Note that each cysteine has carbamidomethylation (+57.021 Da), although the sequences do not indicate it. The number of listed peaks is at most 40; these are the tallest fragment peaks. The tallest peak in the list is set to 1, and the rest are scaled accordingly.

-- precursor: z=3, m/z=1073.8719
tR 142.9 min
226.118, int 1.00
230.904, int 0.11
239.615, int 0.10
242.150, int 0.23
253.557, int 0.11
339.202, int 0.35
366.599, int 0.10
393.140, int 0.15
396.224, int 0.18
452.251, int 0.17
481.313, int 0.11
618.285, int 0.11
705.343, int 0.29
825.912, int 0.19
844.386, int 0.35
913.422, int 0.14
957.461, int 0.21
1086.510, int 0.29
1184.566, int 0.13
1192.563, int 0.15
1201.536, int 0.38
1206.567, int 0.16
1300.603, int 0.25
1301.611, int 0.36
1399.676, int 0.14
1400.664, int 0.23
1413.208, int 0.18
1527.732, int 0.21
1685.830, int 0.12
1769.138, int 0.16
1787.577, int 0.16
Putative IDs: {"GLPQLGTLGAGNHYAEIQVVDEIYNDYAAK": "fairly high"}
Molecular formula: C144H219N37O47; Precursor mass error: +1.7 ppm; Explained intensity: 48%; Cleavages seen: 9 of 29; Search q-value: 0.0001; From protein: RNA-splicing ligase RtcB homolog (RTCB, A0A671WMT3); Position in protein: 215-244; Species: Sparus aurata; Neutral mass: 3218.594 Da; Order not shown by the fragments: G1-Q4, L5-I17, Y24-D26, Y27-K30
Peak identities:
* 452.251 = y4
* 844.386 = y7
* 957.461 = y8
* 1086.510 = y9
* 1201.536 = y10
* 1300.603 = y11
* 1399.676 = y12
* 1527.732 = y13
* 396.224 = b4
* 242.150 = LGA internal
* 339.202 = LPQ internal
* 393.140 = YND internal
* 1301.611 = y11 isotope

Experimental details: Sample from Sparus aurata. Conditions of this sample: material: liver; trial: overcrowding; time: 54 days. Digestion: trypsin. The mass spectrometer was Q Exactive.